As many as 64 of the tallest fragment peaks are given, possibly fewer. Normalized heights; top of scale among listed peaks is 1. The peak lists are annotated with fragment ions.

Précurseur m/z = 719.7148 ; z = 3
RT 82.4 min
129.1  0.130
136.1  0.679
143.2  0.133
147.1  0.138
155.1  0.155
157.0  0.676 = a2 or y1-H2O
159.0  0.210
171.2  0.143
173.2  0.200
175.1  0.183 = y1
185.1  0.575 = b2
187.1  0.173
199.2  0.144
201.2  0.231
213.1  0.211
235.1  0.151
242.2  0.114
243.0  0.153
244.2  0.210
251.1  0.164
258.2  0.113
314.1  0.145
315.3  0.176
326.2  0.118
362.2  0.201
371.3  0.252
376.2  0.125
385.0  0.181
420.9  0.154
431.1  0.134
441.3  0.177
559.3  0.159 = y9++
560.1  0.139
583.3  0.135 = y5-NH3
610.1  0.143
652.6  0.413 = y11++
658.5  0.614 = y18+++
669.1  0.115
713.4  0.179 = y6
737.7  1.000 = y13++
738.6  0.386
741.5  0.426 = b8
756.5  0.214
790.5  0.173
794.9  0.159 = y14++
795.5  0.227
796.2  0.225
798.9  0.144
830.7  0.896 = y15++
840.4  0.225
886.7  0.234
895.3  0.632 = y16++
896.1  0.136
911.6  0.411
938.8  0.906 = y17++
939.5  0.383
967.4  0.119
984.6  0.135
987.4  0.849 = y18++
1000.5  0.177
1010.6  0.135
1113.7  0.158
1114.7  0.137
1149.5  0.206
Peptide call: ALPSEADGLSVQEFLATRPR, very high, 99%
Mods: none | Molecular formula: C94H153N27O31 | Theoretical neutral mass: 2156.1226 Da | Precursor error: -0.0 ppm | Explained intensity: 46% | Measured neutral mass: 2156.123 Da

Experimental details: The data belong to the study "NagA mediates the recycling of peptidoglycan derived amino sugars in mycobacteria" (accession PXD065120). Organism(s): Mycolicibacterium smegmatis. Conditions of this sample: material: whole cells; medium: Middlebrook 7H9; time: mid-exponential phase (OD600 0.8); genotype: nagA deletion mutant. The protease used was trypsin. Instrument used: Orbitrap Fusion. Fragment masses are of low resolution, good to about 0.5 m/z.